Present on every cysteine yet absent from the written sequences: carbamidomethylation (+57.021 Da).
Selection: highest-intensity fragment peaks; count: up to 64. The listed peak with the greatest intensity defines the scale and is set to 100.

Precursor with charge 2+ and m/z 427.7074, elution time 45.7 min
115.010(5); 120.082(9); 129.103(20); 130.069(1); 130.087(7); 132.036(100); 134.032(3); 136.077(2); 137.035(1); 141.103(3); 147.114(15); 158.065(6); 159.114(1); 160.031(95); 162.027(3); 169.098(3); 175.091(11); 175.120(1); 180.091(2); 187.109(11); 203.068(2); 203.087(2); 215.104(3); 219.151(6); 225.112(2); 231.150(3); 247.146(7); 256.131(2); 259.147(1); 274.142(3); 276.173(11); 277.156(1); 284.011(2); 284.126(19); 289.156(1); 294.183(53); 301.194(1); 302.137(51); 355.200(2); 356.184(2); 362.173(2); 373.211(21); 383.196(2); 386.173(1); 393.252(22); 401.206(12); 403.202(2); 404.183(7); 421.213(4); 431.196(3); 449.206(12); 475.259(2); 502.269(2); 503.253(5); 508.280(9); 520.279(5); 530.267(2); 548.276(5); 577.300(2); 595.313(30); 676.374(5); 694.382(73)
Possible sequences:
1) CVSDVFK - 90%
Modified residues: only the fixed ones | Formula: C37H59N9O12S | Monoisotopic mass: 853.4004 Da | Precursor mass error: -0.2 ppm | Share of listed intensity explained: 51% | Protein: HBS1-like protein (HBS1L, Q9Y450) | Observed mass: 853.400 Da
Annotated peaks: 120.082 -> Imm-F; 129.103 -> y1-H2O; 130.087 -> y1-NH3; 147.114 -> y1; 276.173 -> y2-H2O; 277.156 -> y2-NH3; 284.126 -> internal-VSD-H2O; 289.156 -> y5-H2O^2; 294.183 -> y2; 302.137 -> internal-VSD; 362.173 -> internal-DVF; 393.252 -> y3; 401.206 -> internal-VSDV; 449.206 -> internal-SDVF; 508.280 -> y4; 577.300 -> y5-H2O; 595.313 -> y5; 676.374 -> y6-H2O; 694.382 -> y6

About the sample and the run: Derived from Homo sapiens. Acquired with HCD fragmentation.